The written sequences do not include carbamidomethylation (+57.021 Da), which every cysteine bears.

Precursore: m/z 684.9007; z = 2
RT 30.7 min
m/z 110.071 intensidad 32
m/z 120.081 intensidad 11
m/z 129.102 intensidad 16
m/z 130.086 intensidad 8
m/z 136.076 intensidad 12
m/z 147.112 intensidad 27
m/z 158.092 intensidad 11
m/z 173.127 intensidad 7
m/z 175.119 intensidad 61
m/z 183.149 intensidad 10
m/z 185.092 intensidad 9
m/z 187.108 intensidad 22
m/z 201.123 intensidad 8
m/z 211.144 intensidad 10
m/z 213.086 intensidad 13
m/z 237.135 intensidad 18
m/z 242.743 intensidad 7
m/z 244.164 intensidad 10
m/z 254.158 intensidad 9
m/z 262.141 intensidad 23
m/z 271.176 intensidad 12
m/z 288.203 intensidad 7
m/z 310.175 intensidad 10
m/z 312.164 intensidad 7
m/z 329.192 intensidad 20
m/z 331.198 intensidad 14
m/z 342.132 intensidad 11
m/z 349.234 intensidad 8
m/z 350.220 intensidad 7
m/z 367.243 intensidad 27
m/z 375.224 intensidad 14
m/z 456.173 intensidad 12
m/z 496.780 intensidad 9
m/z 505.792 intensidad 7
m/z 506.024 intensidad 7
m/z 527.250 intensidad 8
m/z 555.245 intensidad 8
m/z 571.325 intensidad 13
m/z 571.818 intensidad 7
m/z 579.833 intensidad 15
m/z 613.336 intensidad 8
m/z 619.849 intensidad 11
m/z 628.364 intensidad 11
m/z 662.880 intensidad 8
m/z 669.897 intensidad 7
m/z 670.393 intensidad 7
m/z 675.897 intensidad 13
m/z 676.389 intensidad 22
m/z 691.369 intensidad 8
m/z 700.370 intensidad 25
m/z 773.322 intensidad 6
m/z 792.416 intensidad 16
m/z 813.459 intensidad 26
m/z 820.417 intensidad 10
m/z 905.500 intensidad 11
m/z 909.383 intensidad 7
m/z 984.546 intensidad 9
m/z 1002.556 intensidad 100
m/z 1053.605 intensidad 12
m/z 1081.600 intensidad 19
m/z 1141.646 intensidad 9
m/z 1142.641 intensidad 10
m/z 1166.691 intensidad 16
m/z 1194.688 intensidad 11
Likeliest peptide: LPRPLTSSASAIR [0.99]
PTMs: none; Calculated mass: 1367.7885 Da; Mass error: -1.2 ppm; Share of listed intensity explained: 51%; Cleavages seen: 9 of 12; Neutral mass: 1367.787 Da; Order not fixed by the main ion series: S7-S10
Peak assignments: [(158.092, "y(1)-NH3"), (175.119, "y(1)"), (183.149, "a(2)"), (211.144, "b(2)"), (271.176, "y(2)-NH3"), (288.203, "y(2)"), (349.234, "b(3)-H2O"), (350.220, "b(3)-NH3"), (367.243, "b(3)"), (496.780, "b(10)-H2O++"), (505.792, "b(10)++"), (571.325, "y(11)-NH3++"), (579.833, "y(11)++"), (619.849, "y(12)-NH3++"), (628.364, "y(12)++"), (675.897, "precursor-H2O++"), (676.389, "precursor-NH3++"), (691.369, "y(7)"), (792.416, "y(8)"), (905.500, "y(9)"), (984.546, "y(10)-H2O"), (1002.556, "y(10)"), (1053.605, "a(11)"), (1081.600, "b(11)"), (1141.646, "y(11)-NH3"), (1142.641, "y(11)-NH3 M+1"), (1166.691, "a(12)"), (1194.688, "b(12)")]

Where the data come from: Recorded for this sample: run type: standard. How were the ions fragmented? By HCD. Material: synthetic peptides.